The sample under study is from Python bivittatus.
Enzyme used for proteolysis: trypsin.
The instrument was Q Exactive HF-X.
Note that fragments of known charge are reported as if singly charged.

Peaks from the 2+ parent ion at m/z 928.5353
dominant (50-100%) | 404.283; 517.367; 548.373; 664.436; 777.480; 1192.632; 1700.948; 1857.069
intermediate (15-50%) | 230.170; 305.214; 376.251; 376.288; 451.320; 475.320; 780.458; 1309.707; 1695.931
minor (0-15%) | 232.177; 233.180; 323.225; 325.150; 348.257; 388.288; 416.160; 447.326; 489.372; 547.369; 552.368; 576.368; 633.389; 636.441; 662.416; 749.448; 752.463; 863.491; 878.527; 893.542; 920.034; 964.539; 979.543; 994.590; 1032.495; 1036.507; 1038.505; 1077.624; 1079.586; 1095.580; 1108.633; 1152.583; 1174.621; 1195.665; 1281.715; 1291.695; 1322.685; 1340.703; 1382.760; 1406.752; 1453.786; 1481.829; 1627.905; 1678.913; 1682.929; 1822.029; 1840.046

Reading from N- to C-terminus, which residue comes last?
K = lysine.

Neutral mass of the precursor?
A neutral mass of 1855.056 Da follows from (m/z − 1.00728) × 2.

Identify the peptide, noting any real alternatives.
[TMTpro]-VLFPGC[Carbamidomethyl]TPQTK[TMTpro]
Confidence: confident

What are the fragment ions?
* 305.214 = intact tag
* 376.288 = a1
* 404.283 = b1
* 416.160 = int(PGC[Carbamidomethyl]T)
* 451.320 = y1
* 489.372 = a2
* 517.367 = b2
* 552.368 = y2
* 636.441 = a3
* 662.416 = y3-H2O
* 664.436 = b3
* 777.480 = y4
* 878.527 = y5
* 1079.586 = b7
* 1095.580 = y7
* 1174.621 = y8-H2O
* 1192.632 = y8
* 1322.685 = y9-NH3

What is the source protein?
Microtubule-associated protein 1B (LOC103060896, A0A9F2R509), residues 325 to 335.